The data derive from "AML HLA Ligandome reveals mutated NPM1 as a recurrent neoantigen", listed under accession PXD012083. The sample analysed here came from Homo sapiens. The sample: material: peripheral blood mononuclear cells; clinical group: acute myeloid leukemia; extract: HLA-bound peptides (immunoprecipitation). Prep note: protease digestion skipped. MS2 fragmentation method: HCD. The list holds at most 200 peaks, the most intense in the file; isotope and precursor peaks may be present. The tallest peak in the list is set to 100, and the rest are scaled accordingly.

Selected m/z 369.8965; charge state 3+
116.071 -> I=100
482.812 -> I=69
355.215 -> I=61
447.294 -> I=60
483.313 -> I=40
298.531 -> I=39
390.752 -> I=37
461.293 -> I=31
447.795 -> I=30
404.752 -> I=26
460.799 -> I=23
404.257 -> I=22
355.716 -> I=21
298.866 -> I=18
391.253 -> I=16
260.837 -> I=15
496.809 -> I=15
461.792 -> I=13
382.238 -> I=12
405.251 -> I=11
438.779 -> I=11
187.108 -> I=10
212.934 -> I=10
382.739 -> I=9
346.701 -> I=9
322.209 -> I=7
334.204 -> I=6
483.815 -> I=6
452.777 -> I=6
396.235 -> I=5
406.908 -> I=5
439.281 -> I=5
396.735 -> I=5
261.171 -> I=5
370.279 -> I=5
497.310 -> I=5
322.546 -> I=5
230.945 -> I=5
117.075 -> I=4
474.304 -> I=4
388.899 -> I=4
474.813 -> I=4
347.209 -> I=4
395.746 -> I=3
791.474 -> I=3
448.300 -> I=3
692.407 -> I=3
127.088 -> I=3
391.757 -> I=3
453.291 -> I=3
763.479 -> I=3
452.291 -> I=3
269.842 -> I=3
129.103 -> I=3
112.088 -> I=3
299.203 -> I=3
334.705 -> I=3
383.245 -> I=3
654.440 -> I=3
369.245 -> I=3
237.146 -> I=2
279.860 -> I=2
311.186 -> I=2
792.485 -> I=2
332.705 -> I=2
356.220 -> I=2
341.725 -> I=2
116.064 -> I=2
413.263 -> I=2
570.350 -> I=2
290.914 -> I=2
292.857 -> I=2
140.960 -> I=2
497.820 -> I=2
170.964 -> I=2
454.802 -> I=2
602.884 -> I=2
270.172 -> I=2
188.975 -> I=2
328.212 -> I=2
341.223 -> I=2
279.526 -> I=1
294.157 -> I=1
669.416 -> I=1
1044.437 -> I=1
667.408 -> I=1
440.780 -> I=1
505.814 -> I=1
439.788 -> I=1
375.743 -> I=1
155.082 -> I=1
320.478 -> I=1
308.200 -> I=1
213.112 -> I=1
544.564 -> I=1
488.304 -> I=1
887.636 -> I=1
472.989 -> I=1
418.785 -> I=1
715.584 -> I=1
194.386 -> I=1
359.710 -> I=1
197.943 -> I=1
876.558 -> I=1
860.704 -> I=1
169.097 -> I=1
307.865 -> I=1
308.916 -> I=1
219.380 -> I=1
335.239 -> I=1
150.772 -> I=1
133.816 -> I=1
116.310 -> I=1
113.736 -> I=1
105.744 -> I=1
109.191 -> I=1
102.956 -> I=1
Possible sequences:
1. GPRKGGRVIAP (confident)
PTMs: none; Precursor error: +0.4 ppm; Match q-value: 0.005; Source protein: Leydig cell tumor 10 kDa protein homolog (C19orf53, Q9UNZ5); Species: Homo sapiens; Observed mass: 1106.668 Da
Assigned peaks: 112.088 [imm. R-NH3]; 116.071 [y(1)]; 117.075 [y(1) isotope]; 127.088 [a(2)]; 155.082 [b(2)]; 169.097 [y(2)-H2O]; 187.108 [y(2)]; 294.157 [b(3)-NH3]; 311.186 [b(3)]; 346.701 [b(7)-NH3++]; 355.215 [b(7)++]; 355.716 [b(7)++ isotope]; 356.220 [b(7)++ 2nd isotope]; 395.746 [b(8)-H2O++]; 396.235 [b(8)-NH3++]; 396.735 [b(8)-NH3++ isotope]; 404.752 [b(8)++]; 405.251 [b(8)++ isotope]; 439.281 [int. PRKG]; 452.291 [b(9)-H2O++]; 452.777 [b(9)-NH3++]; 461.293 [b(9)++]; 461.792 [b(9)++ isotope]; 488.304 [b(10)-NH3++]; 496.809 [b(10)++]; 497.310 [b(10)++ isotope]; 669.416 [y(7)]; 692.407 [b(7)-NH3]; 791.474 [b(8)-NH3]